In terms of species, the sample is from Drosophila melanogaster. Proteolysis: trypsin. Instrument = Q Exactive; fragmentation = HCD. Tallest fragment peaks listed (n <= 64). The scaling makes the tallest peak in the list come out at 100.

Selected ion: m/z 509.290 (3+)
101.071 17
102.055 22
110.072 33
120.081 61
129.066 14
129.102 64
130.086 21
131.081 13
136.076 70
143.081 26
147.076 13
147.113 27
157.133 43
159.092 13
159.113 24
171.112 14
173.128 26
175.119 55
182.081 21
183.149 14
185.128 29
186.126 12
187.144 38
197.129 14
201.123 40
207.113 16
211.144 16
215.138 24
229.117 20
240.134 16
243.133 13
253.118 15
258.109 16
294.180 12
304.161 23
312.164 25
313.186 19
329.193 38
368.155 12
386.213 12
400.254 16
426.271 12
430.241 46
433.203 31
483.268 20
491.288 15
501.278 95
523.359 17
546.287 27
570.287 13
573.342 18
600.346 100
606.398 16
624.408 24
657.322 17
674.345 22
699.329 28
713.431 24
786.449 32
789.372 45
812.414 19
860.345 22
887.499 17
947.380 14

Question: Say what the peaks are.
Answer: 175.12: y(1) +R | 304.16: y(2) +E | 433.20: y(3) +E | 546.29: y(4) +L | 674.35: y(5) +Q | 789.37: y(6) +D | 523.36: b(5) | 624.41: b(6) +T | 657.32: y(5)-NH3 | 197.13: b(4)-NH3(2+) | 606.40: b(6)-H2O | 101.07: immonium Q | 102.06: immonium E

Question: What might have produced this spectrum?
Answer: KLAPLTIDQLEER - 99%

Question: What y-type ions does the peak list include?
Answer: y1, y2, y3, y4, y5 and y6.

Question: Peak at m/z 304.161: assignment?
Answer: The peak at m/z 304.161 comes from y(2), that is, the last 2 residues (ER), charge 1+.

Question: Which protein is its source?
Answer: Large ribosomal subunit protein mL40 (mRpL40, Q9VGP7), residues 96 to 108.

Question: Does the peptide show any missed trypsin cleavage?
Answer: The count is 1, after K1.